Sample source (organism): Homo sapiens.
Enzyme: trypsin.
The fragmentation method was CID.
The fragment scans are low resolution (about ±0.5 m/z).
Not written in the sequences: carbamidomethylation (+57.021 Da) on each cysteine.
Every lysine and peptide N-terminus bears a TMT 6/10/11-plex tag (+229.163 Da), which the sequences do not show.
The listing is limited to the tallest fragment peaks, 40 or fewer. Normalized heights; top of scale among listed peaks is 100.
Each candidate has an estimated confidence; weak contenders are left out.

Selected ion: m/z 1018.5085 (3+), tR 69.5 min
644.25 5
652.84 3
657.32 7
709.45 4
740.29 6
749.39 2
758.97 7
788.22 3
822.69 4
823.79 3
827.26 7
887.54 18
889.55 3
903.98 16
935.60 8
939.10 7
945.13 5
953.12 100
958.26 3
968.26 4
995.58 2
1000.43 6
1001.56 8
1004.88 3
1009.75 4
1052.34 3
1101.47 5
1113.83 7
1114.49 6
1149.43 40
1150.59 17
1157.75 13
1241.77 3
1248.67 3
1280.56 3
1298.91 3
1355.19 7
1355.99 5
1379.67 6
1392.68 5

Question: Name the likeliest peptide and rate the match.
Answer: VSGDYGHPVYIVQEMPPQSPANIYY
Posterior probability: 90%

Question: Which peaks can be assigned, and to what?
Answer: 953.12 is b15++, 1149.43 is y10, 887.54 is b14++, 1150.59 is y10 M+1, 1157.75 is b19++, 1001.56 is b16++, 758.97 is b12++, 1355.19 is b23++, 827.26 is y7, 740.29 is y6, 1280.56 is y11, 652.84 is b10++, 1241.77 is b21++, 1052.34 is y9

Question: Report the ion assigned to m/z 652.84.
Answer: The peak at m/z 652.84 is the ion b10++, which here means the first 10 residues (VSGDYGHPVY), charge 2+.

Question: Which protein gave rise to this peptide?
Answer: Ephrin-B1 (EFNB1, P98172), residues 320 to 344; number of other genes with the same peptide: 1.